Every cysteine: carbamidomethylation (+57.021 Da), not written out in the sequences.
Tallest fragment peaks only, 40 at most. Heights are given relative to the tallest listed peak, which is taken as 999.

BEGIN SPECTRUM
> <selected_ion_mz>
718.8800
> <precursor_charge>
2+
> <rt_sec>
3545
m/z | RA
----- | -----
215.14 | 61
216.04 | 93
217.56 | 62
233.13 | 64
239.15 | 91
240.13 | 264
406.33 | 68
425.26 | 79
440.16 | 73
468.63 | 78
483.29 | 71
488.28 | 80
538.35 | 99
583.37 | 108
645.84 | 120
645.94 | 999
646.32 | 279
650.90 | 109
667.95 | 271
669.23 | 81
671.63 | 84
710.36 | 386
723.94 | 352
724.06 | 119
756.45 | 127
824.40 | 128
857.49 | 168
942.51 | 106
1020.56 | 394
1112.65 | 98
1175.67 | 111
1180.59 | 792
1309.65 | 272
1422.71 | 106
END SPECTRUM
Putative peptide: KQCYTAFLHLR (confidence 0.99)
Formula: C65H101N19O16S; Precursor mass error: +4.2 ppm; Intensity explained: 42%; Organism: Homo sapiens; Neutral mass: 1435.745 Da; Stretches of unproven order: K1-Q2, A6-F7, H9-R11
Identified fragments: 239.15 b2-18, 240.13 b2-17, 425.26 y3, 538.35 y4, 646.32 y10-17^2, 710.36 precursor-17^2, 756.45 y6, 857.49 y7, 1020.56 y8, 1180.59 y9

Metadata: Taxon: Homo sapiens. Experimental condition: strain: U87 glioma cell line; genotype: wild type (parental, without EGFRvIII); extract: phosphotyrosine immunoprecipitation. The protein sample was treated with trypsin for digestion. Fragmentation mode: HCD.